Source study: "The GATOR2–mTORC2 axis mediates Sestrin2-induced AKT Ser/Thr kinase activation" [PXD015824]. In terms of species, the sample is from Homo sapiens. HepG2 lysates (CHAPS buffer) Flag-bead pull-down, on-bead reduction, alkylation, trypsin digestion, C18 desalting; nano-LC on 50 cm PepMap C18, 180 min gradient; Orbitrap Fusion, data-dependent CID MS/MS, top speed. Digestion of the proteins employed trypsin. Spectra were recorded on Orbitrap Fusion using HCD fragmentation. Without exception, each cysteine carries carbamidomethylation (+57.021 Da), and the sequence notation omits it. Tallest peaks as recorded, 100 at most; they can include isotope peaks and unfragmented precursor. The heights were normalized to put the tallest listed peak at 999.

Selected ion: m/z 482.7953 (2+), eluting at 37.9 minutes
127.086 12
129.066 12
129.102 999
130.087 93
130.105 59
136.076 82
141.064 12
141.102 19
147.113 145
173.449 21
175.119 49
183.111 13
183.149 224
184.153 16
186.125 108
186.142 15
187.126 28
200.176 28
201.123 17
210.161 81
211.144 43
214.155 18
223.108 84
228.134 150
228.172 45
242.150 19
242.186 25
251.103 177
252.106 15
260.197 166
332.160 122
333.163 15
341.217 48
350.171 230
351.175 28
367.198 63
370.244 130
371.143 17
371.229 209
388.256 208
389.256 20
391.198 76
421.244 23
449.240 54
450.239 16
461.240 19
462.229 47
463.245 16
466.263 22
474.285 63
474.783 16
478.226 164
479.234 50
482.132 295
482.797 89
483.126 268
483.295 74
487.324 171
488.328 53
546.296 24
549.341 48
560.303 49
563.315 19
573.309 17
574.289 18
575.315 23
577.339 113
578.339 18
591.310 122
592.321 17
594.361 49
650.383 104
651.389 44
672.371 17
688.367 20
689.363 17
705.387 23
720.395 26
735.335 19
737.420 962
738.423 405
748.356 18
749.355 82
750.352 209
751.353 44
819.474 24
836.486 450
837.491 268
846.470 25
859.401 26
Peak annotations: y1 at 147.113; y2 at 260.197; y3 at 388.256; y4 at 487.324; y5 at 650.383; y6 at 737.420; y7 at 836.486; b2 at 228.172; b5 at 577.339; b6 at 705.387; y1-H2O at 129.102; y1-NH3 at 130.087; y2-H2O at 242.186; y3-H2O at 370.244; y3-NH3 at 371.229; y6-NH3 at 720.395; y7-NH3 at 819.474; b2-H2O at 210.161; b2-NH3 at 211.144; b4-NH3 at 461.240; b5-NH3 at 560.303; b6-NH3 at 688.367; a2 at 200.176; a5 at 549.341; p-NH3^2 at 474.285; p^2 at 482.797; int QL-CO at 214.155; int SY-CO at 223.108; int VQ at 228.134; int QL at 242.150; int SY at 251.103; int VSY-H2O at 332.160; int VQL at 341.217; int VSY at 350.171; int YVQ at 391.198; int VSYV at 449.240; int SYVQ at 478.226; imm(Y) at 136.076; y1-H2O 13C at 130.105; int SY 13C at 252.106; int VSY-H2O 13C at 333.163; int VSY 13C at 351.175; y3 13C at 389.256; p-NH3^2 13C at 474.783; int SYVQ 13C at 479.234; p^2 13C at 483.295; y4 13C at 488.328; b5 13C at 578.339; y5 13C at 651.389; y6 13C at 738.423; y7 13C at 837.491
Possible sequences: {"KVSYVQLK": 0.99}
Chemical formula: C45H77N11O12 | Monoisotopic mass: 963.5753 Da | Cleavages seen: 7 of 7 | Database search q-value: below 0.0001 | Organism: Homo sapiens | Observed mass: 963.576 Da | Residues the ladder does not order: none